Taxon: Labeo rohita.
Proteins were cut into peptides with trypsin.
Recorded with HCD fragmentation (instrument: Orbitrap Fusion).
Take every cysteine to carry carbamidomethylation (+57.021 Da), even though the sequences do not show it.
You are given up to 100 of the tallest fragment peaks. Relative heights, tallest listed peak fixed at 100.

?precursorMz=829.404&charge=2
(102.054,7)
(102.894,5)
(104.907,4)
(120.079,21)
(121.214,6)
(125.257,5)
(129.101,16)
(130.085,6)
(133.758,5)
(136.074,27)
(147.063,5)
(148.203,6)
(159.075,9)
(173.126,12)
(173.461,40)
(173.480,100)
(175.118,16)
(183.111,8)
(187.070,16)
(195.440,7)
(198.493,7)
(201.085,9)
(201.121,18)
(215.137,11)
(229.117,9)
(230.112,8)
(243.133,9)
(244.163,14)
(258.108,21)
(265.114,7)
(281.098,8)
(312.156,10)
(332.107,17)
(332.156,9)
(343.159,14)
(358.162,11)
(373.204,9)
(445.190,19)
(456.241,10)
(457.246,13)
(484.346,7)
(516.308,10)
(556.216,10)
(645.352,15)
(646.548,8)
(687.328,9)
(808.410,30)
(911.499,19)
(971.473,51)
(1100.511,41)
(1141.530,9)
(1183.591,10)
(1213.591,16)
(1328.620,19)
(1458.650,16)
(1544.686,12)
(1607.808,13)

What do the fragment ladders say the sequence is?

With a charge of 2+, the precursor at m/z 829.404 amounts to 1656.793 Da as a neutral molecule.

y ladder as read from the C-terminus, with water plus a proton (19.018) as the base:
y1 175.118: +156.100 = R
y? 516.308: +341.190 = a gap, not read here
y? 645.352: +129.044 = E
y? 808.410: +163.058 = Y
y? 971.473: +163.063 = Y
y? 1100.511: +129.038 = E
y? 1213.591: +113.080 = L/I
y? 1328.620: +115.029 = D
y? 1544.686: +216.066 = a gap, perhaps D + T, or E + S
From: last y ion; to: whole peptide (MH+); difference: 113.11 = L/I

b series | from N-terminus | start H+ (1.007):
b2 201.121: +200.114 = a gap, perhaps L/I + S, or T + V
b4 445.190: +244.069 = a gap, perhaps D + E, or M(+15.99) + P

Between the cleavages of b 201.121 and y 1544.686, by the precursor mass: 87.00 = S
Between the cleavages of b 201.121 and y 1328.620, by the precursor mass: 129.07 = E

Sequence with mass gaps: LSEDLEYYE{341.190}R. Leu and Ile weigh the same, so both are written L.

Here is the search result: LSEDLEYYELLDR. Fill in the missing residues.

LLD weighs 341.195, for the gap of 341.190.
The whole peptide comes to 1656.788 Da, against 1656.793 measured.

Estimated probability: 0.99
Labelled peaks: imm. E (102.05); imm. Y (136.07); a2 (173.13); y1 (175.12); b2-H2O (183.11); b2 (201.12); b3-H2O (312.16); internal SED (332.11); b4 (445.19); y4 (516.31); y5 (645.35); y6 (808.41); y7 (971.47); y8 (1100.51); y9 (1213.59); y10 (1328.62); y12 (1544.69)